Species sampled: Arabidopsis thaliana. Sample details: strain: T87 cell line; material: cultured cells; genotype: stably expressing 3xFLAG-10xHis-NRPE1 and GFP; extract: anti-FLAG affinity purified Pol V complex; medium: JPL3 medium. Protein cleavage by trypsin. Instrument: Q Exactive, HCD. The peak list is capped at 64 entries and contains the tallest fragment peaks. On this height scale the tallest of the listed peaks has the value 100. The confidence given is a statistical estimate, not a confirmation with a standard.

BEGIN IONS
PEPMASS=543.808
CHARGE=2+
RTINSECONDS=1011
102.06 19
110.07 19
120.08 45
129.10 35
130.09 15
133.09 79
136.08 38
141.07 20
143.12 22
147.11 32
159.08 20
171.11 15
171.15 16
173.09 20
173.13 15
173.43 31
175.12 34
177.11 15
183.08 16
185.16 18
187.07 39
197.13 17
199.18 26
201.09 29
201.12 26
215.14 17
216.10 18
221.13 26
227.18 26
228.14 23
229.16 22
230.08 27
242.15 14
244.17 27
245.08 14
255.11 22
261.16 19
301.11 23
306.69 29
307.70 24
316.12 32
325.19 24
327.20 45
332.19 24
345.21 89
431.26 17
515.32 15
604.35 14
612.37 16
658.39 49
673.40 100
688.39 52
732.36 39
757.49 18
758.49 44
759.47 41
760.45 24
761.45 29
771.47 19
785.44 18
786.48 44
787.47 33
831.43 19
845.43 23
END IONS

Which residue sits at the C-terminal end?
Lysine (K)

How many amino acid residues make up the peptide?
It contains 10 residues.

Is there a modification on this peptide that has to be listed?
Modifications to report: none.

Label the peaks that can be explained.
{"147.11": "y1 +K", "345.21": "y3 +PT", "688.39": "y6 +TEI", "201.09": "b2 +EA", "129.10": "y1-H2O", "130.09": "y1-NH3", "327.20": "y3-H2O", "183.08": "b2-H2O", "102.06": "a1", "173.09": "a2"}

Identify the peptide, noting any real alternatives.
EAVVTEIPTK
Estimated probability: 99%
Alternatives: none found

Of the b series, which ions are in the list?
b2.

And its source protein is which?
Chaperonin CPN60-like 1, mitochondrial (At2g33210, Q8L7B5), residues 550 to 559 (not unique: other genes encoding it, 3).

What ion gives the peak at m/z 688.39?
It is y6 at m/z 688.39: the last 6 residues (TEIPTK), charge 1+.

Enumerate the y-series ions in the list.
y1, y3 and y6.